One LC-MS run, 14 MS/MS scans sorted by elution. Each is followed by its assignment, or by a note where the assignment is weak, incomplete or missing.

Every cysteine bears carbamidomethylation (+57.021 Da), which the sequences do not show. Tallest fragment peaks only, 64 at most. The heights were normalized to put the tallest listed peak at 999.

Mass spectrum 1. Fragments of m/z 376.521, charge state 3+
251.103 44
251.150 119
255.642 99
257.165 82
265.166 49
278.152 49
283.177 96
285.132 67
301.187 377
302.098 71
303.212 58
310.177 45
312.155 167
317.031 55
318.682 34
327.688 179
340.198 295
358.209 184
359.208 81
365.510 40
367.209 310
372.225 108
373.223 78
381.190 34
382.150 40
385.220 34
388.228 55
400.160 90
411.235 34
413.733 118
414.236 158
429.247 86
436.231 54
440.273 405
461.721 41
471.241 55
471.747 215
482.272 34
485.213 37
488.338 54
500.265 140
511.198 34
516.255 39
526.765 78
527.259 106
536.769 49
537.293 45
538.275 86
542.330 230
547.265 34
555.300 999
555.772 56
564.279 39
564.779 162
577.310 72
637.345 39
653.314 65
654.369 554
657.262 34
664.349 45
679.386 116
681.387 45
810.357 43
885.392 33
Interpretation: GEDFHAINPK (99%)
Ions assigned: 358.209: y3, 542.330: y5, 679.386: y6, 340.198: y6++, 413.733: y7++, 471.241: y8++, 302.098: b3, 657.262: b6, 526.765: y9-H2O++, 527.259: y9-NH3++, 564.279: p++

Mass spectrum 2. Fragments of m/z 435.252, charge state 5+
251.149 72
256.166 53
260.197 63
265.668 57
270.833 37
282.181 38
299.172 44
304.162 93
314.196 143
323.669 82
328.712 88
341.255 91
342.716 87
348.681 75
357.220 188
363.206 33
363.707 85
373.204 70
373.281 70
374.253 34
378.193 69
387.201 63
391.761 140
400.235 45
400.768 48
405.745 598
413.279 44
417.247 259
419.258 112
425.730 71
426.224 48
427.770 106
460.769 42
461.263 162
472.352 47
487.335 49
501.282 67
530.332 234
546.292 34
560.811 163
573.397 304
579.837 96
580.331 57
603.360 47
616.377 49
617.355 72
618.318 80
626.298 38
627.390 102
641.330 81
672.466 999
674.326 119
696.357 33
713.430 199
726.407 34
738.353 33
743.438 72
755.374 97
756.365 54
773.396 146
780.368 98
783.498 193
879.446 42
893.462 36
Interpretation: LKVPVYHEPGIQPPELAKR at M+1 (99%)
Ions assigned: 374.253: y3, 487.335: y4, 616.377: y5, 713.430: y6, 357.220: y6++, 405.745: y7++, 270.833: y7+++, 603.360: y11++, 341.255: b3, 419.258: b7++, 560.811: b10++, 617.355: b11++, 460.769: y8-H2O++, 461.263: y8-NH3++, 299.172: int. GIQ, 626.298: int. PVYHE

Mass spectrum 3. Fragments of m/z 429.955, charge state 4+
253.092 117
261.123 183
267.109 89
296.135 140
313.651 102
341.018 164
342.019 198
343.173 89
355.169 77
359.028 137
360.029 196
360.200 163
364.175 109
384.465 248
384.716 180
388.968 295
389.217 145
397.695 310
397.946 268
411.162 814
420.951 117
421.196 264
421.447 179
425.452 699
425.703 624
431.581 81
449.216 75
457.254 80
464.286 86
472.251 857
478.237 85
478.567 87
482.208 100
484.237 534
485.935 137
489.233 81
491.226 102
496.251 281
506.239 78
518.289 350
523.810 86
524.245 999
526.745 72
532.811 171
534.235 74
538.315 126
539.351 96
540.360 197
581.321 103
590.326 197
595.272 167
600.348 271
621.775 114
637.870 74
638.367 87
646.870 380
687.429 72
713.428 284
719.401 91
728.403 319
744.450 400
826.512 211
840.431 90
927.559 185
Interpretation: no peptide assigned

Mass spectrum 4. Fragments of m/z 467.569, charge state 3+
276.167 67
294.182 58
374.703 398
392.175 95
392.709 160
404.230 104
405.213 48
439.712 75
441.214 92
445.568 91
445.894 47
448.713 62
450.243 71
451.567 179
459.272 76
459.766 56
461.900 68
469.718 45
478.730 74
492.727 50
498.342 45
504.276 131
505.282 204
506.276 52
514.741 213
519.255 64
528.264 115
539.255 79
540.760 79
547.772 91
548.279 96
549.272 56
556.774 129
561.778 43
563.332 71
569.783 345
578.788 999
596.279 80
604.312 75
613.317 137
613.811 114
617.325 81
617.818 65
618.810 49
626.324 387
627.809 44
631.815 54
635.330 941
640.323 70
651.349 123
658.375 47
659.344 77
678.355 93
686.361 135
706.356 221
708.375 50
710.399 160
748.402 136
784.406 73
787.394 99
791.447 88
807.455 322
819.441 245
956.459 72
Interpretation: unknown

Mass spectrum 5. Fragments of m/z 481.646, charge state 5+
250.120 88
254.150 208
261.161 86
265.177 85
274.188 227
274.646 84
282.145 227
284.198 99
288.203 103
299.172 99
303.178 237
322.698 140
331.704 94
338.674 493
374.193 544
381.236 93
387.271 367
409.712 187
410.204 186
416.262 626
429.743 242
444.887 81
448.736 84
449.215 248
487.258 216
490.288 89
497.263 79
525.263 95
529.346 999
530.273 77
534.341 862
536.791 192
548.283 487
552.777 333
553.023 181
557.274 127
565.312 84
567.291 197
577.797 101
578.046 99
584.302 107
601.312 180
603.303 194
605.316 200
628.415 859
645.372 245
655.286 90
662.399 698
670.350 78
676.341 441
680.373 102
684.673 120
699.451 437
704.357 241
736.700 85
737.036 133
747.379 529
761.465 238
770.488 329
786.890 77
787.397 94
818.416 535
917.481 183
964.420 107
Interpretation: PVGVNDHLSFHEVDVGEELRR (90%)
Ions assigned: 429.743: y7++, 487.258: y8++, 536.791: y9++, 601.312: y10++, 786.890: y13++, 684.673: y17+++, 736.700: y19+++, 254.150: b3, 444.887: b12+++, 525.263: b10-NH3++, 737.036: y19+++ 13C, 787.397: y13++ 13C

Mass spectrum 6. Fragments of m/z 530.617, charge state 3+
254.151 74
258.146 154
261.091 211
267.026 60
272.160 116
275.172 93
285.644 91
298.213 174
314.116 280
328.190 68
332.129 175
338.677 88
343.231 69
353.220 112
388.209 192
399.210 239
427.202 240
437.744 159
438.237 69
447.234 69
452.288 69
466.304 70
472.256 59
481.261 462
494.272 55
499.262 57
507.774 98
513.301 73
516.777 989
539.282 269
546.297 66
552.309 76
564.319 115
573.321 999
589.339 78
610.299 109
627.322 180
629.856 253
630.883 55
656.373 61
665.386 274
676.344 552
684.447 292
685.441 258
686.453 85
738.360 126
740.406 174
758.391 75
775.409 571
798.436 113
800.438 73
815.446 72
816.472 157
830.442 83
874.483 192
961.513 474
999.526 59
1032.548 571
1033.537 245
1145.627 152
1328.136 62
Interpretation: EMALLASVVHTYQK (99%)
Ions assigned: 275.172: y2, 438.237: y3, 539.282: y4, 676.344: y5, 338.677: y5++, 775.409: y6, 388.209: y6++, 874.483: y7, 437.744: y7++, 961.513: y8, 481.261: y8++, 1032.548: y9, 516.777: y9++, 1145.627: y10, 573.321: y10++, 629.856: y11++, 665.386: y12++, 261.091: b2, 332.129: b3, 815.446: b8, 258.146: y2-NH3, 758.391: y6-NH3, 472.256: y8-H2O++, 507.774: y9-H2O++, 564.319: y10-H2O++, 656.373: y12-H2O++, 314.116: b3-H2O, 427.202: b4-H2O, 254.151: int. LAS-H2O, 272.160: int. LAS, 298.213: int. ALL

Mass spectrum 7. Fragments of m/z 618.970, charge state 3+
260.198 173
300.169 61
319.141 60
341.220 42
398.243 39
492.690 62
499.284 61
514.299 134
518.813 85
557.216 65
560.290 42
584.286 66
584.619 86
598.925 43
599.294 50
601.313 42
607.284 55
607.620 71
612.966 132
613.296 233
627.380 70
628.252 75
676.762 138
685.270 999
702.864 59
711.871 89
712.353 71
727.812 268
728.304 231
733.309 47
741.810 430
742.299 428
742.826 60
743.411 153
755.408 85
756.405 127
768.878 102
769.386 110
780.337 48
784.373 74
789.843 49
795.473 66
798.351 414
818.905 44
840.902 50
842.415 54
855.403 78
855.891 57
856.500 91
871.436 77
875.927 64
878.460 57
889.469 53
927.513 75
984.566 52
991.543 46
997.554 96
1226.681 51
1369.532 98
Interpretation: NGFNPLSSEEAANILIK with a calcium ion in place of two protons (+37.947 Da); the site is not settled (40%)
Ions assigned: 260.198: y2, 711.871: y13++, 768.878: y14++, 842.415: y15++, 319.141: b3, 1369.532: b13, 702.864: y13-H2O++, 712.353: b7-H2O, 612.966: p-H2O+++, 613.296: p-NH3+++, 769.386: y14++ 13C

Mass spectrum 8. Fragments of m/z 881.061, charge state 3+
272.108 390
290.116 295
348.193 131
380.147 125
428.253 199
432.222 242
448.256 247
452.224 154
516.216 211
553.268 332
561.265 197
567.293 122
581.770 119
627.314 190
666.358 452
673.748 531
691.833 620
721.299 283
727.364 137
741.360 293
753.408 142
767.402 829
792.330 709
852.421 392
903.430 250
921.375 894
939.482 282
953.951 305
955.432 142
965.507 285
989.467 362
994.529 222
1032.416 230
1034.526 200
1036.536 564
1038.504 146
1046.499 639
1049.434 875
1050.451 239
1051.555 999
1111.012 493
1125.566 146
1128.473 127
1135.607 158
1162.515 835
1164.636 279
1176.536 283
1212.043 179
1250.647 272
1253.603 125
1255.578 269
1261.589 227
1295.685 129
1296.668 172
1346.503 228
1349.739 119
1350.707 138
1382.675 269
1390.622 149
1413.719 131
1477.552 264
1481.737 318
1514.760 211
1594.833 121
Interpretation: MSAMENATSNATDMIGNLTLTYNR with a sodium ion in place of a proton (+21.982 Da) (unlocalised) (90%)
Ions assigned: 452.224: y3, 553.268: y4, 666.358: y5, 767.402: y6, 994.529: y8, 1051.555: y9, 1164.636: y10, 1295.685: y11, 903.430: y16++, 953.951: y17++, 989.467: y18++, 1046.499: y19++, 1111.012: y20++, 1176.536: y21++, 1212.043: y22++, 1255.578: y23++, 290.116: b3, 1346.503: b13, 1477.552: b14, 1034.526: y9-NH3, 272.108: b3-H2O

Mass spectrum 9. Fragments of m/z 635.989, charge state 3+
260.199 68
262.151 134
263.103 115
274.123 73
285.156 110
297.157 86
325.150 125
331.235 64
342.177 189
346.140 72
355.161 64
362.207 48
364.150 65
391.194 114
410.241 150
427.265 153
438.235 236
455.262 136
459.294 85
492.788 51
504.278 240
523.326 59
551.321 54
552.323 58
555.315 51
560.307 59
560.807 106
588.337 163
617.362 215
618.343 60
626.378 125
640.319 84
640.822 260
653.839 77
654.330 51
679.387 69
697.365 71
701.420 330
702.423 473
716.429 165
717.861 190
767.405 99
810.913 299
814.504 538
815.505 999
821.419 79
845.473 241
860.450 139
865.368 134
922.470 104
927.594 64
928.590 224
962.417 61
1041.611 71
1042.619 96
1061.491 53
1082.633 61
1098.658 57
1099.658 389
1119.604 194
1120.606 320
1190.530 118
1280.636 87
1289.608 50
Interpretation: GEVSVQAGDPVEVLLESR, carrying a sodium ion in place of a proton (+21.982 Da) at an undetermined site (90%)
Ions assigned: 262.151: y2, 391.194: y3, 504.278: y4, 617.362: y5, 716.429: y6, 845.473: y7, 653.839: y12++, 717.861: y13++, 767.405: y14++, 810.913: y15++, 860.450: y16++, 865.368: b9, 962.417: b10, 1061.491: b11, 1190.530: b12, 1289.608: b13, 355.161: b4-H2O

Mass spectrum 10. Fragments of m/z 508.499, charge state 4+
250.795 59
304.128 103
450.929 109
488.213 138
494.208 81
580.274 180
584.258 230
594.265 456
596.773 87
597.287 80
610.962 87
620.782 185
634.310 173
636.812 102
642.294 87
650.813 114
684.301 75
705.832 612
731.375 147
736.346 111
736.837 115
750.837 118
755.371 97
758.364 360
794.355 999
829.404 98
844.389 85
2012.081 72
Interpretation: TVSSFVGLATGELPFQDPK plus a calcium ion in place of two protons (+37.947 Da), site not determined (40%)
Ions assigned: 731.375: y6, 620.782: y11++, 705.832: y13++, 755.371: y14++, 488.213: int. PFQD

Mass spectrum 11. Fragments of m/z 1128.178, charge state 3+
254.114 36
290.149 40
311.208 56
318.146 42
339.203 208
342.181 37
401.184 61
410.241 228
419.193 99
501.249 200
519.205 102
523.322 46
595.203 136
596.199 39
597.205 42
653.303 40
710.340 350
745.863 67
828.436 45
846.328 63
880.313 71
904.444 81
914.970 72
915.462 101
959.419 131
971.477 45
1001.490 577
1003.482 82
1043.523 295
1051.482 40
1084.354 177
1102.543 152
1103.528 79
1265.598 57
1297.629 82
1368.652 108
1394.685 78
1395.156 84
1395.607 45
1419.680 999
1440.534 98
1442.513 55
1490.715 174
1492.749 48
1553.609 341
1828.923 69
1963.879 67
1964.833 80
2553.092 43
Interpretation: MMSGGMPGMGMPM[+15.9949]QLPQIAPGYTPPMGQAAMAK at M+1 (40%) / MMSGGMPGMGM[+15.9949]PMQLPQIAPGYTPPMGQAAMAK at M+1 (40%) / MMSGGMPGM[+15.9949]GMPMQLPQIAPGYTPPMGQAAMAK at M+1 (5%)
Localization is not certain.
Ions assigned under the best match: 904.444: y9, 1001.490: y10, 501.249: y10++, 1102.543: y11, 1265.598: y12, 1419.680: y14, 710.340: y14++, 1490.715: y15, 745.863: y15++, 1828.923: y18, 914.970: y18++, 595.203: b6, 880.313: b9, 1440.534: b14, 1553.609: b15, 653.303: y13-NH3++, 318.146: int. PGY, 339.203: int. QLP, 410.241: int. PQIA, 419.193: int. PGYT

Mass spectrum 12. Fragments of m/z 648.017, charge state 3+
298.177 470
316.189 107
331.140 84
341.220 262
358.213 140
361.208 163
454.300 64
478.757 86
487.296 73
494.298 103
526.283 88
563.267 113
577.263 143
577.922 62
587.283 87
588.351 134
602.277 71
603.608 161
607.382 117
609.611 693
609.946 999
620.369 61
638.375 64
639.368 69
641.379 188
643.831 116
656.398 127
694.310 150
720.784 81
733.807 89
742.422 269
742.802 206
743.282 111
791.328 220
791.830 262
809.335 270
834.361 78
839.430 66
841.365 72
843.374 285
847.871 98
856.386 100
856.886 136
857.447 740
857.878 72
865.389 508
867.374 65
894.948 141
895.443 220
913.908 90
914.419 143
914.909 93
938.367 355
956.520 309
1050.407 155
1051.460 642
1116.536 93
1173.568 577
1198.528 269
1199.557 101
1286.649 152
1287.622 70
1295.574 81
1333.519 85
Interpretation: TTLLNLIGCVDT[-18.0106]ATGGVVR (55%) / TTLLNLIGCVDTAT[-18.0106]GGVVR (20%)
Localization is not certain.
Ions assigned under the best match: 487.296: y5, 588.351: y6, 742.422: y8, 857.447: y9, 956.520: y10, 478.757: y10++, 1116.536: y11, 1173.568: y12, 587.283: y12++, 1286.649: y13, 643.831: y13++, 316.189: b3, 656.398: b6, 641.379: y7-H2O, 839.430: y9-H2O, 298.177: b3-H2O, 526.283: b5-NH3, 638.375: b6-H2O, 639.368: b6-NH3, 341.220: int. LLN, 454.300: int. LLNL

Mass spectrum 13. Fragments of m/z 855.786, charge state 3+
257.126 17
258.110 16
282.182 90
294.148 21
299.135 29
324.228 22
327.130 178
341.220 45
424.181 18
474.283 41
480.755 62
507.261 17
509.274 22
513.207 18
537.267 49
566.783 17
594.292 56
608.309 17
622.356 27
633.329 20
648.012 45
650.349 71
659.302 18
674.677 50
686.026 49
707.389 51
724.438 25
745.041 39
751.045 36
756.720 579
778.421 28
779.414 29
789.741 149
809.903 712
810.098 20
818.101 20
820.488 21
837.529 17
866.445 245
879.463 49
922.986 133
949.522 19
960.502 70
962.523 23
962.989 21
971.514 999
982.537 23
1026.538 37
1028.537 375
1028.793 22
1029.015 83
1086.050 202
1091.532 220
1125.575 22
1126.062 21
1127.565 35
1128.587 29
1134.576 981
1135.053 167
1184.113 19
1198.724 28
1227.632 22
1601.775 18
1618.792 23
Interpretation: LLNLQAAIQQESQTFTAISNVM[+15.9949]K at M+1 (90%)
Ions assigned: 294.148: y2, 507.261: y4, 594.292: y5, 707.389: y6, 778.421: y7, 879.463: y8, 1026.538: y9, 1127.565: y10, 341.220: b3, 724.438: b7, 837.529: b8, 820.488: b8-NH3

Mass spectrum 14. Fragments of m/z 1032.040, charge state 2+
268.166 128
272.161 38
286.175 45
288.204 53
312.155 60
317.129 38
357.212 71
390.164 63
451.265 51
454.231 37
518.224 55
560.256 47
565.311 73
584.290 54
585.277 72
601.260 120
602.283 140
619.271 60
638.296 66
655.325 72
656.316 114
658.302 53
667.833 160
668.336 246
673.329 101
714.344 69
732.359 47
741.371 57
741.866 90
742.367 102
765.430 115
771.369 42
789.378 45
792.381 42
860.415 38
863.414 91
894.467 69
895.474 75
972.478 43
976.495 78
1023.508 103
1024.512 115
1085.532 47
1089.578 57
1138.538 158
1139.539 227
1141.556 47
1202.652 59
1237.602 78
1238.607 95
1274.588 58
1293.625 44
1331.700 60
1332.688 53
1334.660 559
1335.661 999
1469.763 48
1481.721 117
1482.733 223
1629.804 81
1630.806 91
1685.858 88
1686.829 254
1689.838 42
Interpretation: ALFGDNLELLLADTSEAAAK at M+1 (65%) / ALFGDN[+0.9840]LELLLADTSEAAAK (25%)
The extra dalton could be deamidation or an isotope peak.
Ions assigned under the best match: 792.381: y8, 863.414: y9, 976.495: y10, 1089.578: y11, 1202.652: y12, 1331.700: y13, 860.415: b8, 272.161: y3-NH3, 601.260: b6-NH3, 714.344: b7-NH3, 1469.763: b14-NH3, 1685.858: b16-NH3

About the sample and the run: The biological source of the sample is Myxococcus xanthus DK 1622. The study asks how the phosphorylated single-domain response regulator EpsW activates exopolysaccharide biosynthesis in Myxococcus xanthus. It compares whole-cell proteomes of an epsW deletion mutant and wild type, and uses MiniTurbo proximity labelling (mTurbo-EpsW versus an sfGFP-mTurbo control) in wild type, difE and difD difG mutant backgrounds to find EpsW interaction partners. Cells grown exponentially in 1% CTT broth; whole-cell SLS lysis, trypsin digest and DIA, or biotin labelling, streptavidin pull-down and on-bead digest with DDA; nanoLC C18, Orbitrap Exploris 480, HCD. Sample details: strain: DK1622 background; material: cells. The enzyme used for digestion was trypsin. The fragmentation method was HCD, and the measurements were made on Orbitrap Exploris 480.